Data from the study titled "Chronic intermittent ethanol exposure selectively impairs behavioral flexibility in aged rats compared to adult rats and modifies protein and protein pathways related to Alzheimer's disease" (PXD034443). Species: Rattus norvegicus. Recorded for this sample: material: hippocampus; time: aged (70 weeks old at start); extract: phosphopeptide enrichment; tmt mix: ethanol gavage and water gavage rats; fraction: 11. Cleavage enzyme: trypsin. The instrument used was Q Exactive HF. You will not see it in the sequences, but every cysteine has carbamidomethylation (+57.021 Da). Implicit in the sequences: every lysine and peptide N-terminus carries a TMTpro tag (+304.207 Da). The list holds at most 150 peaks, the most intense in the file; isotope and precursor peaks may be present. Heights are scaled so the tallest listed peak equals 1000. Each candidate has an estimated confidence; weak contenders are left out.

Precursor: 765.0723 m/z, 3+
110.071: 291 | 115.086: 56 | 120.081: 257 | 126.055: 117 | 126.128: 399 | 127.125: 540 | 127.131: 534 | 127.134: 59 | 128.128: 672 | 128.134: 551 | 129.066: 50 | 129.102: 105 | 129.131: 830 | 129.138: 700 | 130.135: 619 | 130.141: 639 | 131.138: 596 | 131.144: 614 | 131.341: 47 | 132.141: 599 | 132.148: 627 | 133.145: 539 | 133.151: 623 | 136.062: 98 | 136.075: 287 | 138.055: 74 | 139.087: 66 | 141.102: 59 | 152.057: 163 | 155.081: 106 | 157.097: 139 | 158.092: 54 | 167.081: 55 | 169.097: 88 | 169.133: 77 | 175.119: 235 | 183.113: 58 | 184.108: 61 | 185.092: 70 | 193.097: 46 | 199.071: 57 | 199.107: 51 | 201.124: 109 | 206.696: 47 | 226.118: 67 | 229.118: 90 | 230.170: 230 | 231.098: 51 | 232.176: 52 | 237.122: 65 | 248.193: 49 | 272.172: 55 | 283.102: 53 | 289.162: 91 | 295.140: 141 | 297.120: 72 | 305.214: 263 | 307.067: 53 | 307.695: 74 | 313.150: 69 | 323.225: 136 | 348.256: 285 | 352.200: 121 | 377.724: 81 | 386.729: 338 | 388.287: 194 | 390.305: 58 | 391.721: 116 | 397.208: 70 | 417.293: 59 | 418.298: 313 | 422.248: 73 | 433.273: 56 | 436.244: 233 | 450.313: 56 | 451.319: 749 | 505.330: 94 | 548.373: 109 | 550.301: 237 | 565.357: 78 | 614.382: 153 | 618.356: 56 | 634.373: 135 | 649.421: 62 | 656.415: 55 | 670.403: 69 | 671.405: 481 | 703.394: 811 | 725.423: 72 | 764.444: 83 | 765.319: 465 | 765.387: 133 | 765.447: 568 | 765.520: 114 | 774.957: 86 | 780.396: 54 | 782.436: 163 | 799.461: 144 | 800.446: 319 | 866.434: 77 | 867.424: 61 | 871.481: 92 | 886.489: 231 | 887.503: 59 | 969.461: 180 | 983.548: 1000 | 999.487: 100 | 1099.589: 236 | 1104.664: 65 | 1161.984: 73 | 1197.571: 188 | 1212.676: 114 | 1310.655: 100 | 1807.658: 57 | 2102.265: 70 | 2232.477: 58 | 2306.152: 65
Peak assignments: tag reporter = 126.128 | tag reporter = 127.125 | tag reporter = 127.131 | tag reporter = 127.134 | tag reporter = 128.128 | tag reporter = 128.134 | tag reporter = 129.131 | tag reporter = 129.138 | tag reporter = 130.135 | tag reporter = 130.141 | tag reporter = 131.138 | tag reporter = 131.144 | tag reporter = 132.141 | tag reporter = 132.148 | tag reporter = 133.145 | tag reporter = 133.151 | Imm-Y = 136.075 | internal PA-CO = 141.102 | internal PS-CO = 157.097 | internal PS-H2O = 167.081 | internal PA = 169.097 | internal PS = 185.092 | internal LD-CO = 201.124 | internal LD = 229.118 | internal PSQ-H2O = 295.140 | whole tag = 305.214 | y2(2+) = 307.695 | internal PSQ = 313.150 | a1 = 390.305 | y4-NH3(2+) = 391.721 | internal PALD = 397.208 | b1 = 418.298 | y1 = 451.319 | b2 = 505.330 | y2 = 614.382 | b3 = 634.373 | y3 = 671.405 | b4-H3PO4 = 703.394 | y4-NH3 = 782.436 | y4 = 799.461 | b5-H3PO4 = 800.446 | b6-H3PO4 = 871.481 | y5 = 886.489 | b6 = 969.461 | y6 = 983.548 | b8-H3PO4 = 1099.589 | b8 = 1197.571 | b9-H3PO4 = 1212.676 | b9 = 1310.655
Peptide: ISES(+79.97)PALDLPSQGYK
P(correct): 99%
PTMs: phosphorylation on S4 | Monoisotopic mass: 2292.1900 Da | Precursor error: +2.2 ppm | Cleavages seen: 11 of 14 | Order taken from the database: S4-A6, L7-D8